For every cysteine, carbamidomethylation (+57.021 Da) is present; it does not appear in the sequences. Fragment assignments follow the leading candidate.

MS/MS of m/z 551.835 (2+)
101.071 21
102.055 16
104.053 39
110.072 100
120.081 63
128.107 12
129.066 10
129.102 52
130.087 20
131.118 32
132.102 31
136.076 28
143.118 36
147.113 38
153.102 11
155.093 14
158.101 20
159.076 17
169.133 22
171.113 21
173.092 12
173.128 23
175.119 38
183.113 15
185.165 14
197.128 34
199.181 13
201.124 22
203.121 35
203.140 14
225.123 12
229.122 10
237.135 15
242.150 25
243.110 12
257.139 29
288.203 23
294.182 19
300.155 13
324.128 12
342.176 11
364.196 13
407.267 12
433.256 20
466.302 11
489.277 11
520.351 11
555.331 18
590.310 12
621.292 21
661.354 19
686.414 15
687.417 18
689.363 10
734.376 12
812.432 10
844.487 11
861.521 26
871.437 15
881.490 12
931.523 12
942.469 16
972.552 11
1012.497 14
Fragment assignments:
101.071  Q immonium
120.081  F immonium
129.102  y1-H2O
130.087  y1-NH3
147.113  y1
225.123  b2-NH3
242.150  b2
294.182  y2
407.267  y3
520.351  y4
844.487  y7-NH3
861.521  y7
972.552  y8-NH3
Ranking:
  LQNQVLLFK	secure, 99%
Formula: C52H87N13O13; Share of listed intensity explained: 24%; Backbone bonds with an ion: 5 of 8; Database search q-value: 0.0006; Protein: Vacuolar protein sorting-associated protein 8 homolog (VPS8, Q8N3P4); Order not fixed by the main ion series: L1-Q2, N3-V5

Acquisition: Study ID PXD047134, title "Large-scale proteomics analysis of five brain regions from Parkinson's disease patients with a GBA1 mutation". The specimen is from Homo sapiens. Non-targeted proteomics of post-mortem brain tissue from Parkinson's disease patients with a GBA1 mutation, idiopathic Parkinson's disease patients and matched controls. The study asks how protein levels and pathways differ between these groups across five brain regions. The sample: material: brain tissue; clinical group: idiopathic Parkinson's disease. The digestion used trypsin. Note that the data were acquired on Q Exactive HF with HCD fragmentation.